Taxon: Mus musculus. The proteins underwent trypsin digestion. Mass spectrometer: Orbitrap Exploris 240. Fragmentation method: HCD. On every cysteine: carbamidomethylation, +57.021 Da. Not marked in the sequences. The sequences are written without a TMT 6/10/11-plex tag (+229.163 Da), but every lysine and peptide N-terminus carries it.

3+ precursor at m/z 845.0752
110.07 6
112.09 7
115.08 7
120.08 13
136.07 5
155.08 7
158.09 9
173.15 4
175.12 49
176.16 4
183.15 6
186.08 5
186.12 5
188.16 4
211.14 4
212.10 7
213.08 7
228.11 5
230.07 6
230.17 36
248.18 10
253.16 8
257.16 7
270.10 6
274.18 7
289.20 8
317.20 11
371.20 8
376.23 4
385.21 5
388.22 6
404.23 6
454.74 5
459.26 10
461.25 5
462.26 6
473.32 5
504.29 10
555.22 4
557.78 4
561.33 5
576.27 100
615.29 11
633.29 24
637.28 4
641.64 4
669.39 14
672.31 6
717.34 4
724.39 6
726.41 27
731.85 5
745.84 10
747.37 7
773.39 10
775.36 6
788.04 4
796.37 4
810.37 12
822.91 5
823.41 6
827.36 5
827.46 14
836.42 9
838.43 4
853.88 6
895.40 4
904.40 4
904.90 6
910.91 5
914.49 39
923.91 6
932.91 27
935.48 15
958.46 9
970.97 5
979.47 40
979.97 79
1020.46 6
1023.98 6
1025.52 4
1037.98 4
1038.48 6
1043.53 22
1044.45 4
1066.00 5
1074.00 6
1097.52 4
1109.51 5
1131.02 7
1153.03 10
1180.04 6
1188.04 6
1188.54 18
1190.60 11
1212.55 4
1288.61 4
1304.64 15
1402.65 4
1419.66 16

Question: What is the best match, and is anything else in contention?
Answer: SSGDGPDLRDNFESTGPLANVR
Probability: 0.99

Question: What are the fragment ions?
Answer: y1 = 175.12, y2 = 274.18, y3 = 388.22, y4 = 459.26, y6 = 669.39, y7 = 726.41, y8 = 827.46, y9 = 914.49, y10 = 1043.53, y11 = 1190.60, y12 = 1304.64, y13 = 1419.66, y18²⁺ = 979.47, b1 = 317.20, b2 = 404.23, b3 = 461.25, b4 = 576.27, b5 = 633.29, b8 = 958.46, b9²⁺ = 557.78, b10²⁺ = 615.29, b11²⁺ = 672.31, b12²⁺ = 745.84, b13²⁺ = 810.37, b14²⁺ = 853.88, b15²⁺ = 904.40, b16²⁺ = 932.91, b18²⁺ = 1037.98, y1-NH3 = 158.09, y2-NH3 = 257.16, y3-NH3 = 371.20, y10-H2O = 1025.52, y13-NH3 = 1402.65, y15-NH3²⁺ = 836.42, y18-NH3²⁺ = 970.97, b7-H2O = 827.36, b9-NH3 = 1097.52, b10-NH3 = 1212.55, b15-H2O²⁺ = 895.40, b16-H2O²⁺ = 923.91, a1 = 289.20, a2 = 376.23, GP internal = 155.08, PL-CO internal = 183.15, AN internal = 186.08, PL internal = 211.14, PD internal = 213.08, DN internal = 230.07, DGP internal = 270.10, DLR internal = 385.21, imm R-NH3 = 112.09, imm F = 120.08, intact tag = 230.17, b15²⁺+i = 904.90, y18²⁺+i = 979.97, b18²⁺+i = 1038.48